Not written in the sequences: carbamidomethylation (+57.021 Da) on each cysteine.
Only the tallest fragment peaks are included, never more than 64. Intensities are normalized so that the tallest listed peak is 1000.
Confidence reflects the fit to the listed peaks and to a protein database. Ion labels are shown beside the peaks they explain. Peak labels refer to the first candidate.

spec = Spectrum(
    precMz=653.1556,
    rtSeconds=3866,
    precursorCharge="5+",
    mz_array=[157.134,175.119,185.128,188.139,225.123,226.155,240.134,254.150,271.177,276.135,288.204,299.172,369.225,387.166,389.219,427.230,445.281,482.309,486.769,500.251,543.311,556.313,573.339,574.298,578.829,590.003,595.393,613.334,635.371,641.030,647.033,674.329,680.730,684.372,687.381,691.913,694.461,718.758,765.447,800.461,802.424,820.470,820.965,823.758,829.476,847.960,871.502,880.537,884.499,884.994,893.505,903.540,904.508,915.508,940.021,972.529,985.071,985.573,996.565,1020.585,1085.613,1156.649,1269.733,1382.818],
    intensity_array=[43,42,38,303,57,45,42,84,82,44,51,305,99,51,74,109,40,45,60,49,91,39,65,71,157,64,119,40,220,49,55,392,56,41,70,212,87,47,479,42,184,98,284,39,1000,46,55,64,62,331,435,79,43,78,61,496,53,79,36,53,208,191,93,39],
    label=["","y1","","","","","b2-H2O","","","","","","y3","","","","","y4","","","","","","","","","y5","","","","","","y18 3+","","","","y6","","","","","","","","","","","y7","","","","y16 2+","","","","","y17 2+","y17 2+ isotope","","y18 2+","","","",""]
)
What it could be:
#1 EKEATACTFALAYGSAVKQINKWVLLPPR (highly likely, 90%)
Mods: only the fixed ones | Elemental formula: C149H237N39O41S | Share of listed intensity explained: 10% | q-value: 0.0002 | Stretches of unproven order: E1-L11, G14-K22

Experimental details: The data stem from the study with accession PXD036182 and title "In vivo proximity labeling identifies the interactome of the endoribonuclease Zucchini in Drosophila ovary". Origin (species): Drosophila melanogaster. The enzyme used for digestion was trypsin. Acquired on Orbitrap Eclipse with HCD.